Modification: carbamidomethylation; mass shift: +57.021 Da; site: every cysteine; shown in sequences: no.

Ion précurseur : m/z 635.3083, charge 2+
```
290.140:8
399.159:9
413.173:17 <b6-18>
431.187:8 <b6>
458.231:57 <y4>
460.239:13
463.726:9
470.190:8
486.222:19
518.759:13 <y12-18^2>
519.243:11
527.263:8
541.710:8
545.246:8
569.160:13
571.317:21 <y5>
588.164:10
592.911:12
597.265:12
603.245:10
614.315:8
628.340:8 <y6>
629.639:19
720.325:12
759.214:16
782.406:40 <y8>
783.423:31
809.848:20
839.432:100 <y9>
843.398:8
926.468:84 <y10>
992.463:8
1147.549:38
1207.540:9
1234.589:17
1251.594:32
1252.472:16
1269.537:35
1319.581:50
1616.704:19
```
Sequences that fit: {"GSAGASGPGGLPGER": 0.90}
Chemical formula: C51H84N18O20
Calculated mass: 1268.6109 Da
Share of listed intensity explained: 41%
Cleavages seen: 6 of 14
Protein: Collagen alpha-2(I) chain (Col1a2, Q01149)
Protein's organism: Mus musculus
Observed mass: 1268.602 Da

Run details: In terms of species, the sample is from Mus musculus. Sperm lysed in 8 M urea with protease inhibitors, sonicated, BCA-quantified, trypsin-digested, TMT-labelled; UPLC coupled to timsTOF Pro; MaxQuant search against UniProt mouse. Sample details: material: sperm from caudal epididymis; time: 8 weeks old; multiplexed genotypes: Tmem232 knockout and wild type. The protease used was trypsin. Recorded on timsTOF Pro. Fragment peaks have been charge-reduced to 1+ wherever their charge could be determined.